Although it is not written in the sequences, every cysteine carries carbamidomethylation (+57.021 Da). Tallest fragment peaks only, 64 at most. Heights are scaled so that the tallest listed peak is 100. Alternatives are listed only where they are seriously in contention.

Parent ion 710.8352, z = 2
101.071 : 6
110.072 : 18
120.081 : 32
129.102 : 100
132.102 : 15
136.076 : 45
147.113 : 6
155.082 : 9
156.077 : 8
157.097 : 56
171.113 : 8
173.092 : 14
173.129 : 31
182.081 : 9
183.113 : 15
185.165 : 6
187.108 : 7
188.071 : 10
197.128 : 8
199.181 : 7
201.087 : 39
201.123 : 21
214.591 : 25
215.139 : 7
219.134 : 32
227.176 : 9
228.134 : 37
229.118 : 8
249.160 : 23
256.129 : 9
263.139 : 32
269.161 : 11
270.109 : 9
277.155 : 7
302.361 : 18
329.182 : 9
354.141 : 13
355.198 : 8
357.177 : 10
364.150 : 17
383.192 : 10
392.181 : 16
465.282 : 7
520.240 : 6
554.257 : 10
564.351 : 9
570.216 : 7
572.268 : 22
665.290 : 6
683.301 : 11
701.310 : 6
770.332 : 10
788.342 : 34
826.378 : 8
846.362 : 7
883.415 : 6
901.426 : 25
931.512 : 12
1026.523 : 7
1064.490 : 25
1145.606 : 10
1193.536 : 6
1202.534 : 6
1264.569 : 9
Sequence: GVAEYLSEHSESL
Estimated confidence: almost certain
Mods: none
Calculated monoisotopic mass: 1419.6518 Da
Precursor mass error: +2.9 ppm
Matched intensity: 62%
Bond coverage: 9 of 12
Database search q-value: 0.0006
Precursor neutral mass: 1419.656 Da
Fragment assignments: 132.102 y1; 219.134 y2; 572.268 y5; 701.310 y6; 788.342 y7; 901.426 y8; 1064.490 y9; 1193.536 y10; 1264.569 y11; 157.097 b2; 228.134 b3; 357.177 b4; 520.240 b5; 1202.534 b11; 201.123 y2-H2O; 554.257 y5-H2O; 683.301 y6-H2O; 770.332 y7-H2O; 883.415 y8-H2O; 129.102 a2; 329.182 a4; 171.113 internal VA; 173.092 internal AE-CO; 201.087 internal AE; 249.160 internal YL-CO; 277.155 internal YL; 354.141 internal SEH; 364.150 internal AEY; 110.072 immonium H; 136.076 immonium Y

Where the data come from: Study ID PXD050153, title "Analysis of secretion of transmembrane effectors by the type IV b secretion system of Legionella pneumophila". The sample analysed here came from Legionella pneumophila. The proteins underwent trypsin digestion. Tandem mass spectra were obtained on Q Exactive by means of HCD fragmentation.